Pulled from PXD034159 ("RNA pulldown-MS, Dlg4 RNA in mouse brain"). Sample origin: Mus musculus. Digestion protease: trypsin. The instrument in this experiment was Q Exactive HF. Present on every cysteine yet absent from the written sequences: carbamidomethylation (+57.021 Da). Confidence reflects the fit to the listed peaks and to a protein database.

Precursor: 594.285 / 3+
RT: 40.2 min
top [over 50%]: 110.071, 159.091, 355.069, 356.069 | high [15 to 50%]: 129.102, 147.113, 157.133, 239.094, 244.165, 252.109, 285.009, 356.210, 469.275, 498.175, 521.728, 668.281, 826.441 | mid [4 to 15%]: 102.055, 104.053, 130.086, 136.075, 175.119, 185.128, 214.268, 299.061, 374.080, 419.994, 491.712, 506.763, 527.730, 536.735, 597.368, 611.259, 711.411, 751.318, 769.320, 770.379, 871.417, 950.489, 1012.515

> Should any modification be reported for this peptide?
Modifications to report: none.

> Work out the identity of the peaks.
147.11: y1, 244.17: y2, 469.28: y5, 597.37: y6, 711.41: y7, 356.21: y7++, 826.44: y8, 1012.52: y9, 506.76: y9++, 252.11: b2, 498.18: b4, 611.26: b5, 668.28: b6, 129.10: y1-H2O, 130.09: y1-NH3, 751.32: b7-H2O, 104.05: M immonium, 110.07: H immonium, 159.09: W immonium

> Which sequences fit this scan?
HNMDIGTWDNKGPAPK (confidence 99%)